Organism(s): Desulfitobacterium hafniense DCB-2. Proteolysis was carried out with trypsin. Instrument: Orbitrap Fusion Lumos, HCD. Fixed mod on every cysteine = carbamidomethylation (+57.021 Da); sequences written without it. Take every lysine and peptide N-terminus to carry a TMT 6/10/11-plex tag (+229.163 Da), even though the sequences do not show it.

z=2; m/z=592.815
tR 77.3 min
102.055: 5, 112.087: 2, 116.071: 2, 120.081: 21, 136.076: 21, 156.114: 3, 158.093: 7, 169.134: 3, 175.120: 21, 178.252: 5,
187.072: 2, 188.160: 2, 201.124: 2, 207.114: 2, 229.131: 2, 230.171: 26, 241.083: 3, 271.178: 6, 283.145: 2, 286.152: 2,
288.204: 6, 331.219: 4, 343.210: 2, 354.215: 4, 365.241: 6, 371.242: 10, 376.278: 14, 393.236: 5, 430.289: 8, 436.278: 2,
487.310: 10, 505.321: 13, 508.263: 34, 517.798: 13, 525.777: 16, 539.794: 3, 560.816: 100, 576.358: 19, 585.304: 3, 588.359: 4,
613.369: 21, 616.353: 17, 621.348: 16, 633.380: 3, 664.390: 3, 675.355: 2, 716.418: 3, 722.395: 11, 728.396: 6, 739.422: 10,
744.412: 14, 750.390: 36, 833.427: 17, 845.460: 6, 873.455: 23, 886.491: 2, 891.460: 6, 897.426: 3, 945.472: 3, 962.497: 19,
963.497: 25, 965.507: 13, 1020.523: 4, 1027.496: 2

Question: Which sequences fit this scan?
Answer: YDLEM(+15.99)LR - high

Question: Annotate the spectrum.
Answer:
imm E 102.055
imm R-NH3 112.087
imm Y 136.076
y1-NH3 158.093
y1 175.120
tag ion 230.171
y2-NH3 271.178
y2 288.204
a1 365.241
y3-CH4SO 371.242
b1 393.236
b2 508.263
prec-CH4SO++ 560.816
y5-CH4SO 613.369
b3 621.348
a4 722.395
y6-CH4SO 728.396
b4 750.390
b5-CH4SO 833.427
b5 897.426

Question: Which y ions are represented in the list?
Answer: y1 and y2.

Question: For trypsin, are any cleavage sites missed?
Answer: Count: 0.

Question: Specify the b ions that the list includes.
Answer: b1, b2, b3, b4 and b5.

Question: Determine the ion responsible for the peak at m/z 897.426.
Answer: m/z 897.426 is due to b5, that is, the first 5 residues (YDLEM), charge 1+.